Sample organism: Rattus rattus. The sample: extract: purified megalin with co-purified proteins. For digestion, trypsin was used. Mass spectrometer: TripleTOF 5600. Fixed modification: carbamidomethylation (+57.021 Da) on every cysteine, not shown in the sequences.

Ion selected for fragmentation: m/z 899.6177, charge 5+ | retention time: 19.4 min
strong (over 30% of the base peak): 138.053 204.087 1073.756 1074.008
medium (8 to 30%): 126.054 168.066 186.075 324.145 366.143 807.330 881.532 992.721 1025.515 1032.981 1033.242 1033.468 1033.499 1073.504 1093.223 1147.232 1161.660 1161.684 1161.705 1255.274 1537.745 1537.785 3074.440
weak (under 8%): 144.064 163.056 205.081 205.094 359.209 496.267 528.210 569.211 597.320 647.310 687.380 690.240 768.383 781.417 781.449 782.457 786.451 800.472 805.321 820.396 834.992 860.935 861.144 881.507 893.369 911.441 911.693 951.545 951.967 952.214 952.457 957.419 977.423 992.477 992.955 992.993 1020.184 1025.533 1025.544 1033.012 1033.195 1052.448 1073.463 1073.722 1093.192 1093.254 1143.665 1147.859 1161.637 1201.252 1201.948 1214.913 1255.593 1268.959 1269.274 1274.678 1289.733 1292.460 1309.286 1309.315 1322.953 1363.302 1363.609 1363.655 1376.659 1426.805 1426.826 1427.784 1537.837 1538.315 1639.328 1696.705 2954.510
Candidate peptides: {"WHGGN(HexNAc4Hex5)QSVVMYSVHQPLGITAIHPSR": "fairly high, 90%"}
PTMs: an N-glycan of composition HexNAc4Hex5 on N5; Monoisotopic mass: 4493.0215 Da; Precursor mass error: +6.8 ppm
Ions assigned: HexNAc fragment at 138.053 | HexNAc fragment at 144.064 | HexNAc-2H2O at 168.066 | HexNAc-H2O at 186.075 | HexNAc at 204.087 | b2 at 324.145 | y3 at 359.209 | HexHexNAc at 366.143 | y4 at 496.267 | y7 at 781.417 | y9 at 951.545 | b17-H2O 2+ at 951.967 | b17-NH3 2+ at 952.457 | Y1 3+ at 1025.515 | Y2 3+ at 1093.192 | y11-H2O at 1143.665 | Y3 3+ at 1147.232 | y11 at 1161.684 | Y4 3+ at 1201.252 | Y5 3+ at 1255.274 | y24 2+ at 1274.678 | y12 at 1289.733 | y13 at 1426.805 | Y1 2+ at 1537.785 | Y2 2+ at 1639.328